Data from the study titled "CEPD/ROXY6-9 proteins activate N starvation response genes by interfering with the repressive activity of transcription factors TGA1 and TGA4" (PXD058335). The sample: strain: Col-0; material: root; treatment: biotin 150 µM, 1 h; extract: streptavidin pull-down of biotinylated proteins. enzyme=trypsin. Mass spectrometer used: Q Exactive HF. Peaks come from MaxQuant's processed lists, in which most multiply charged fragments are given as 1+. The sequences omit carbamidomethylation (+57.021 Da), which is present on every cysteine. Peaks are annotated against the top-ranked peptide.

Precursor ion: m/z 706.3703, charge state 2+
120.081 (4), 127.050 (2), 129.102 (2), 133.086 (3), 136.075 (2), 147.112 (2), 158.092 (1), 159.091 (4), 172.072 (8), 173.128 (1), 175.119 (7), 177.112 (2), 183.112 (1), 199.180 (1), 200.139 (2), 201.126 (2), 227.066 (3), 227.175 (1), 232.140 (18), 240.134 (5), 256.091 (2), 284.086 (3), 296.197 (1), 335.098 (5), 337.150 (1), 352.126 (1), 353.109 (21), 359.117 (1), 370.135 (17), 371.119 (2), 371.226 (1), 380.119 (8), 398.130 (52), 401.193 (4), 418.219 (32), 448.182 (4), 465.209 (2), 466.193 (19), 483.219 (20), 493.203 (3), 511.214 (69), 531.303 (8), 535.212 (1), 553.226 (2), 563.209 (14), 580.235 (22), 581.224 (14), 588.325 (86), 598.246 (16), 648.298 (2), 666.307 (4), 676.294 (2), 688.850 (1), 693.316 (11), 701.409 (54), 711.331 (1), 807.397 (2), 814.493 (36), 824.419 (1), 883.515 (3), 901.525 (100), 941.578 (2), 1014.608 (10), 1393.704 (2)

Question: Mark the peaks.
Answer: y1 +R 175.12; y2 +G 232.14; y3 +W 418.22; y4 +L 531.30; y5 +G 588.33; y6 +I 701.41; y7 +L 814.49; y8 +S 901.53; y9 +I 1014.61; b2 +(pyro)-QD 227.07; b3 +G 284.09; b4 +N 398.13; b5 +I 511.21; b6 +S 598.25; b7 +L 711.33; b8 +I 824.42; y1-NH3 158.09; y3-NH3 401.19; y8-H2O 883.52; b4-H2O 380.12; b5-H2O 493.20; b6-H2O 580.24; b6-NH3 581.22; b7-H2O 693.32; a3 256.09; a4 370.14; a5 483.22; internal GN 172.07; internal LI-CO 199.18; internal LI 227.18; internal SLIG 371.23; immonium W 159.09

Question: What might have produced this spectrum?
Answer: (pyro)-QDGNISLIGLWGR
Assignment confidence: very high, 99%

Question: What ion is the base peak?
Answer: You are looking at y8 at m/z 901.525, which corresponds to the last 8 residues (SLIGLWGR), charge 1+.

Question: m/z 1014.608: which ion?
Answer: That peak, m/z 1014.608, is y9: the last 9 residues (ISLIGLWGR), charge 1+.

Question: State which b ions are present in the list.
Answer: b2, b3, b4, b5, b6, b7 and b8.